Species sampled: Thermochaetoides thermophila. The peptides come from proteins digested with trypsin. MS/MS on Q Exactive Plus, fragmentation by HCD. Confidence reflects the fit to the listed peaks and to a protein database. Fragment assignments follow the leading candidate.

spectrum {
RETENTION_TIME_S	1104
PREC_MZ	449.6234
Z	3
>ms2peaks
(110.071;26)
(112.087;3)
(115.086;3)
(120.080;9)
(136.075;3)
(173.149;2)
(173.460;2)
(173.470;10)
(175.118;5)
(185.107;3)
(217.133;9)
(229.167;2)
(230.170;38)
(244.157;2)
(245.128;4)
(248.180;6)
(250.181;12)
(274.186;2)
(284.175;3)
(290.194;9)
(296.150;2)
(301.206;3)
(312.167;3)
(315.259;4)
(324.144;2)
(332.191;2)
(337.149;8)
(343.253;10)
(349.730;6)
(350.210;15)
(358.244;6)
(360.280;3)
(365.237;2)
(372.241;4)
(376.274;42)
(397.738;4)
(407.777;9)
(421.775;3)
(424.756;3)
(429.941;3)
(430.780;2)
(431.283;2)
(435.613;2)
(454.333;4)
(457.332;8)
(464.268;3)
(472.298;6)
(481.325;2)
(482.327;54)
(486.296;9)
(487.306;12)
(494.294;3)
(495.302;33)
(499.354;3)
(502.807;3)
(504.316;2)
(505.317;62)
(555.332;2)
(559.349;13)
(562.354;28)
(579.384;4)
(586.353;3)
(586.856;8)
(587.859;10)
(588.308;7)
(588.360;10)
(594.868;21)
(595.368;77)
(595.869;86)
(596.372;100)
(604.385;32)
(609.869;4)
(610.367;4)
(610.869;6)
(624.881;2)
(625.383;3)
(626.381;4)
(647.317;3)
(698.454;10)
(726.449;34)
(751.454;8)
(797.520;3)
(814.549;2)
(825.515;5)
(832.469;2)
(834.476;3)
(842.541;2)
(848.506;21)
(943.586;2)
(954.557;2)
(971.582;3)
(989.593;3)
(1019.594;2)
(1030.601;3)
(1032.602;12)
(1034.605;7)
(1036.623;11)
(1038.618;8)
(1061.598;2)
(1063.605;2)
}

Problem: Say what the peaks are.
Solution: y1 = 376.274; y2 = 505.317; y3 = 604.385; y4 = 751.454; y5 = 848.506; y5++ = 424.756; y6++ = 502.807; b1 = 343.253; b2 = 499.354; b2++ = 250.181; b4++ = 372.241; b5 = 842.541; b5++ = 421.775; b6 = 971.582; b6++ = 486.296; y2-H2O = 487.306; y2-H2O++ = 244.157; y6-NH3++ = 494.294; b2-NH3 = 482.327; b3-NH3 = 579.384; b3-NH3++ = 290.194; b4-NH3 = 726.449; b5-NH3 = 825.515; b6-NH3 = 954.557; a1 = 315.259; a5 = 814.549; a6 = 943.586; imm R-NH3 = 112.087; imm F = 120.080; whole tag = 230.170

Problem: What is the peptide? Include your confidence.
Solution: [TMT6plex]-LRPFVEK[TMT6plex] (99%)

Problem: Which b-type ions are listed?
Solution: b1, b2, b4, b5 and b6.

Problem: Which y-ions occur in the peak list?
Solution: y1, y2, y3, y4, y5 and y6.

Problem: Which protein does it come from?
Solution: PWI domain-containing protein (CTHT_0035420, G0S6S4, Chaetomium thermophilum), residues 673 to 679.